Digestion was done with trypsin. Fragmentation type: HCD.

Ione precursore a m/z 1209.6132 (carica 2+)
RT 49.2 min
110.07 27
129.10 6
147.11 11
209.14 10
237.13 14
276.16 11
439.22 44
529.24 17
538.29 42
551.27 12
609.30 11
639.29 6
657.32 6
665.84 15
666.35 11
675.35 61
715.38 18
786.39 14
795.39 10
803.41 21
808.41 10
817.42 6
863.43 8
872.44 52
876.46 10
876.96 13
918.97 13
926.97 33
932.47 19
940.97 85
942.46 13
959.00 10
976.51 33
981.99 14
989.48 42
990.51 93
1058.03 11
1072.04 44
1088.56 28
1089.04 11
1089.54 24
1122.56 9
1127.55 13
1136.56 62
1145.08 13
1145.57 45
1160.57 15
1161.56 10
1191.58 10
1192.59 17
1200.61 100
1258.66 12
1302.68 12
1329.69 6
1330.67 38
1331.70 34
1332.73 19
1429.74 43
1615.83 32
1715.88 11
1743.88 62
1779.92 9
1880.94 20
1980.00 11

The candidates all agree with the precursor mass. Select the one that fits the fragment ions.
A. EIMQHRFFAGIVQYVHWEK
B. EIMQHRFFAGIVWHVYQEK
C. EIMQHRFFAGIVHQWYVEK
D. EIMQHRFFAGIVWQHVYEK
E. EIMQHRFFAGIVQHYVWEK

D, peptide EIMQHRFFAGIVWQHVYEK. Counting the matched b and y ions gives 20 for A, 24 for B, 23 for C, 32 for D and 20 for E.

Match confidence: almost certain, 99%
Interpreted peaks: 147.11 is y1 | 439.22 is y3 | 538.29 is y4 | 675.35 is y5 | 803.41 is y6 | 989.48 is y7 | 1088.56 is y8 | 1258.66 is y10 | 1329.69 is y11 | 1779.92 is y14 | 959.00 is y15++ | 1145.08 is y18++ | 639.29 is b5 | 795.39 is b6 | 942.46 is b7 | 1089.54 is b8 | 1160.57 is b9 | 609.30 is b10++ | 1330.67 is b11 | 665.84 is b11++ | 1429.74 is b12 | 715.38 is b12++ | 1615.83 is b13 | 808.41 is b13++ | 1743.88 is b14 | 872.44 is b14++ | 1880.94 is b15 | 940.97 is b15++ | 1980.00 is b16 | 990.51 is b16++ | 1072.04 is b17++ | 1136.56 is b18++ | 129.10 is y1-H2O | 932.47 is b15-NH3++ | 981.99 is b16-NH3++ | 1127.55 is b18-H2O++ | 1302.68 is a11 | 1715.88 is a14 | 1200.61 is prec-H2O++ | 209.14 is int HV-CO | 237.13 is int HV | 529.24 is int HVYE | 551.27 is int VWQH | 110.07 is imm(H)